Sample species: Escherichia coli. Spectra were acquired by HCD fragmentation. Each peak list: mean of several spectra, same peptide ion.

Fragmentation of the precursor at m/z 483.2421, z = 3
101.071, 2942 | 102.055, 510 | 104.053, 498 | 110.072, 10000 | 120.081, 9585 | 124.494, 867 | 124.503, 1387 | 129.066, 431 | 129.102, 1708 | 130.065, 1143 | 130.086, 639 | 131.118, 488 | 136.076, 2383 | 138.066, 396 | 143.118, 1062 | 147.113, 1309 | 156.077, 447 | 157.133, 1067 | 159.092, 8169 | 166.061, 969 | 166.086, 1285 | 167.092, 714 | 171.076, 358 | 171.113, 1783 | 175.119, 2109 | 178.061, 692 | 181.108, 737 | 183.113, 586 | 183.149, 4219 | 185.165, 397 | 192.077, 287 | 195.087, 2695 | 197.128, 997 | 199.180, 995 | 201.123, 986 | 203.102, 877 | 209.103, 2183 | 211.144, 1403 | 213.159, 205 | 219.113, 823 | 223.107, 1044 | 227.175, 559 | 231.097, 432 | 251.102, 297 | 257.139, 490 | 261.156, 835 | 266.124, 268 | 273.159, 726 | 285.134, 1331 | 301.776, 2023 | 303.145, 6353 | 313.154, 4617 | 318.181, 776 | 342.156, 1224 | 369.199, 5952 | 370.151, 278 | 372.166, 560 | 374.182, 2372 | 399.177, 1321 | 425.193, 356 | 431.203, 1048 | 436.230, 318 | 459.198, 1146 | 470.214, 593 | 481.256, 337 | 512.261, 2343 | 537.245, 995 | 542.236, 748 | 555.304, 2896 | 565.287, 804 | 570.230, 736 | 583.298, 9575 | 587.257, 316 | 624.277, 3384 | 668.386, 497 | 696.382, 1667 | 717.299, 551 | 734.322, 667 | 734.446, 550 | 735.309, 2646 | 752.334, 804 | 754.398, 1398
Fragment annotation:
166.086,y1 +F
303.145,y2 +H
374.182,y3 +A
537.245,y4 +Y
624.277,y5 +S
752.334,y6 +Q
195.087,b2 +GH
342.156,b3 +F
399.177,b4 +G
512.261,b5 +L
583.298,b6 +A
696.382,b7 +L
285.134,y2-H2O
734.322,y6-H2O
735.309,y6-NH3
565.287,b6-H2O
167.092,a2
555.304,a6
668.386,a7
143.118,internal GL-CO
171.113,internal GL
181.108,internal AH-CO
209.103,internal AH
223.107,internal SY-CO
251.102,internal SY
318.181,internal FGL
372.166,internal YAH
459.198,internal SYAH
101.071,imm(Q)
110.072,imm(H)
120.081,imm(F)
136.076,imm(Y)
Call: GHFGLALQSYAHF [0.99]
Mods: none
Calculated monoisotopic mass: 1446.7044 Da
Backbone bonds with an ion: 11 of 12
Source protein: Ribonuclease R (rnr, P21499)
Position in protein: 554-566
Taxon: Escherichia coli